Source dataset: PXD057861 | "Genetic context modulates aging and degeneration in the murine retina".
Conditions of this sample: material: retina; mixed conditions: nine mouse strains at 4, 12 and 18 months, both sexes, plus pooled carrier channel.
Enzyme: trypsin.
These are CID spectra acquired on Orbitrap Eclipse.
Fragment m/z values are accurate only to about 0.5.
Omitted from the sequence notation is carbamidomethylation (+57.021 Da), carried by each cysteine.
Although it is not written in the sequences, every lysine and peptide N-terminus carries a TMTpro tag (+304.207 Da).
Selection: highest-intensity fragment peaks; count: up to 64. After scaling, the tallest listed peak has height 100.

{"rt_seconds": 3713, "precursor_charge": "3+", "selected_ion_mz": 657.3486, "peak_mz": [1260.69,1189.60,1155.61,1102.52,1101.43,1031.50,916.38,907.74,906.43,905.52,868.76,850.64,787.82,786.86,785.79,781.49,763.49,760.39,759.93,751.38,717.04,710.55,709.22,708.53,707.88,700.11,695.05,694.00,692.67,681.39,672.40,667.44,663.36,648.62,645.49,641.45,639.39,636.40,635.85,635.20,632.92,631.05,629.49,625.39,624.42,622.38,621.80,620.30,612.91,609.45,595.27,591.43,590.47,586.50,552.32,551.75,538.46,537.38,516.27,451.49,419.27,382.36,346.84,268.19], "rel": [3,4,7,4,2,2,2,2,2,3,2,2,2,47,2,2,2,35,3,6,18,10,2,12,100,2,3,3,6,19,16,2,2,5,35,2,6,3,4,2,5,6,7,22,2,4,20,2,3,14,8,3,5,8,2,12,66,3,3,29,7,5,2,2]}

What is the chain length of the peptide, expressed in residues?
It contains 14 residues.

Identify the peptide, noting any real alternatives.
NPLGDDDASATASK [99%]

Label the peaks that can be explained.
{"b1": 419.27, "y1": 451.49, "y2": 538.46, "b8^2+": 551.75, "b9-H2O^2+": 586.50, "b9^2+": 595.27, "y3": 609.45, "b10-H2O^2+": 621.80, "b3": 629.49, "b10^2+": 631.05, "b11-H2O^2+": 672.40, "b11^2+": 681.39, "b12-H2O^2+": 707.88, "y4": 710.55, "b12^2+": 717.04, "b13^2+": 760.39, "y5": 781.49, "y6-H2O": 850.64, "b7": 1031.50, "b8": 1102.52, "b9": 1189.60, "b10": 1260.69}

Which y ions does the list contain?
y1, y2, y3, y4 and y5.